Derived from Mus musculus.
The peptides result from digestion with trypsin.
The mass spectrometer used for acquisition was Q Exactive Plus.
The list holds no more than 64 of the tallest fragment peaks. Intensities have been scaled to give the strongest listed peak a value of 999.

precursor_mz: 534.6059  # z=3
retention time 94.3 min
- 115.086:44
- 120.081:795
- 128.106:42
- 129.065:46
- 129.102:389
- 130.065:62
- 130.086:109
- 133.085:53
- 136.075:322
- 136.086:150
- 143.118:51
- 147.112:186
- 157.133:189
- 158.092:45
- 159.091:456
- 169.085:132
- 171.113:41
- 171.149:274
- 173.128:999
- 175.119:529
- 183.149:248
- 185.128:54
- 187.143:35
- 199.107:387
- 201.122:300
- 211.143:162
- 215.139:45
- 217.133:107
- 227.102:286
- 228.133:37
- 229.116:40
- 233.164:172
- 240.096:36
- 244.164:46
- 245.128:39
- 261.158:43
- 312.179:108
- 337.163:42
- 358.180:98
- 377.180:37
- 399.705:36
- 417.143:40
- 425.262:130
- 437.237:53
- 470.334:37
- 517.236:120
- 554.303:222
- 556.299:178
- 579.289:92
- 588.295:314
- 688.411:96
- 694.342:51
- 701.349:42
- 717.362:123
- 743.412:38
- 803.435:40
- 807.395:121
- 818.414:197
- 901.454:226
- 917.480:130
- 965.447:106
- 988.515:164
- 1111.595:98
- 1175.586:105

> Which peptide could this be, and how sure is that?
* SLPEPLM(+15.99)TYELHR (0.99)

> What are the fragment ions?
175.119,y1
312.179,y2
425.262,y3
554.303,y4
717.362,y5
818.414,y6
965.447,y7
1175.586,y9
588.295,y9++
701.349,y11++
201.122,b2
158.092,y1-NH3
901.454,y7-CH4SO
556.299,y9-CH4SO++
579.289,y9-H2O++
173.128,a2
358.180,internal-PLM(+15.99)
437.237,internal-LPEP
136.075,immonium Y